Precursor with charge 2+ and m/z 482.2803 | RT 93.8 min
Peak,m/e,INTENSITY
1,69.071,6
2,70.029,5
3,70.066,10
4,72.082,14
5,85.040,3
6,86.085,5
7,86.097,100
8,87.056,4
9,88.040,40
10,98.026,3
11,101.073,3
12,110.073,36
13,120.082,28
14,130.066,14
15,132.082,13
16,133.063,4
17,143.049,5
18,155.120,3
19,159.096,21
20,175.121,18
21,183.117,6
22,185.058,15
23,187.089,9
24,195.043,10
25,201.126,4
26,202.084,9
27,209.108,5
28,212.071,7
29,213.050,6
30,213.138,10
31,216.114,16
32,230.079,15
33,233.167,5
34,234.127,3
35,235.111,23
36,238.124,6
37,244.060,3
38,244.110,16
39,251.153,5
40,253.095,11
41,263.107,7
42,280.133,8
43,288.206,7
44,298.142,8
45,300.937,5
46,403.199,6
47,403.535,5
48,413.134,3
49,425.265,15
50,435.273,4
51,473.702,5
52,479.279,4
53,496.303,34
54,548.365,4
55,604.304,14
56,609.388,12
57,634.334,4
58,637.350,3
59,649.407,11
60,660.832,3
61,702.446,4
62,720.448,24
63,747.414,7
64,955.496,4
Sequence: GWATLFLR - 95%
PTMs: none
Formula: C47H70N12O10
Theoretical neutral mass: 962.5338 Da
Mass error: +12.7 ppm
Bonds covered: 6 of 7
Protein's organism: Homo sapiens
Observed mass: 962.546 Da
Residues the ladder does not order: G1-W2
Labelled peaks: imm(L/I) (86.097) | imm(F) (120.082) | imm(W) (159.096) | y1 (175.121) | a2 (216.114) | b2 (244.110) | y2 (288.206) | y3 (435.273) | y4 (548.365) | y5 (649.407) | y6-H2O (702.446) | y6 (720.448)

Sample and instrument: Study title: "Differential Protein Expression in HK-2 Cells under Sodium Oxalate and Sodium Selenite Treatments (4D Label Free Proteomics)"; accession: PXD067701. The specimen is from Homo sapiens. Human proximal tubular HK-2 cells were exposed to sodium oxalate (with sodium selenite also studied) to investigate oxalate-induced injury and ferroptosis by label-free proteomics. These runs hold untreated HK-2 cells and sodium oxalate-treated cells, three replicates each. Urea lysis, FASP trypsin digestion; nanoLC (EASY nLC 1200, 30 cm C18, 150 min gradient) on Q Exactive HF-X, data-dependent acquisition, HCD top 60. Sample conditions: strain: HK-2; material: cells. Proteins were subjected to digestion with trypsin. Fragmentation by HCD.